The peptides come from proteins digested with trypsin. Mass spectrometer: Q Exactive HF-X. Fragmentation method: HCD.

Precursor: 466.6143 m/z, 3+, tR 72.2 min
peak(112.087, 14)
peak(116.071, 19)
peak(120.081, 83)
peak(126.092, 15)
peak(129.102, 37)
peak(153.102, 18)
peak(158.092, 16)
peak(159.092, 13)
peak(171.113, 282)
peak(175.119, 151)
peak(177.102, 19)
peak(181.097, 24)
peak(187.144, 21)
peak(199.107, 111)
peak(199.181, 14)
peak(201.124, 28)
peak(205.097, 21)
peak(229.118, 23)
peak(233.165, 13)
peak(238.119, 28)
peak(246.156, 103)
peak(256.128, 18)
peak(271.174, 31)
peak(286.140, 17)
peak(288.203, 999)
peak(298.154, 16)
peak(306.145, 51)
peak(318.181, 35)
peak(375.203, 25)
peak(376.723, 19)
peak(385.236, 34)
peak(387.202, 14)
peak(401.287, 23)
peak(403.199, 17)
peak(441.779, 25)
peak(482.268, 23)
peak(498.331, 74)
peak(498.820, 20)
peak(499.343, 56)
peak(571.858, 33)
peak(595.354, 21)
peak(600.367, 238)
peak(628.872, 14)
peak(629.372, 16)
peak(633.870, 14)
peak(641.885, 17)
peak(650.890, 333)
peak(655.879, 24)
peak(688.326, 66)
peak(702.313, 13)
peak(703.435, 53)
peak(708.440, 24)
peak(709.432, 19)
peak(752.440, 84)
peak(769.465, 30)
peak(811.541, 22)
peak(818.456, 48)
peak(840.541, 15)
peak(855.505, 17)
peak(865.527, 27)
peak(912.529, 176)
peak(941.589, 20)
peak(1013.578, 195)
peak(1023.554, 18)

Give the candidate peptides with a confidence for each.
PTGFILPIRDIR (confidence 0.99)

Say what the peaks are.
imm(R-NH3)	112.087
imm(F)	120.081
y1-NH3	158.092
a2	171.113
y1	175.119
int(GF-CO)	177.102
b2-H2O	181.097
b2	199.107
int(DI-CO)	201.124
int(GF)	205.097
int(DI)	229.118
b3-H2O	238.119
b3	256.128
y2-NH3	271.174
y2	288.203
int(TGF)	306.145
int(GFI)	318.181
a4	375.203
y6-NH3 2+	376.723
y6 2+	385.236
b4	403.199
y7 2+	441.779
y8 2+	498.331
y9 2+	571.858
int(PIRDI)	595.354
y10 2+	600.367
b6	629.372
y11-H2O 2+	641.885
y11 2+	650.890
y6-NH3	752.440
y6	769.465
y7-NH3	865.527

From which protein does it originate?
C-1-tetrahydrofolate synthase, cytoplasmic (MTHFD1, P11586), residues 881 to 892.

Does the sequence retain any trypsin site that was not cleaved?
The peptide has 1, after R9.

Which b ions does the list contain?
b2, b3, b4 and b6.

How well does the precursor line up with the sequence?
Taking 466.6136 as the calculated m/z, the error equals +1.4 ppm.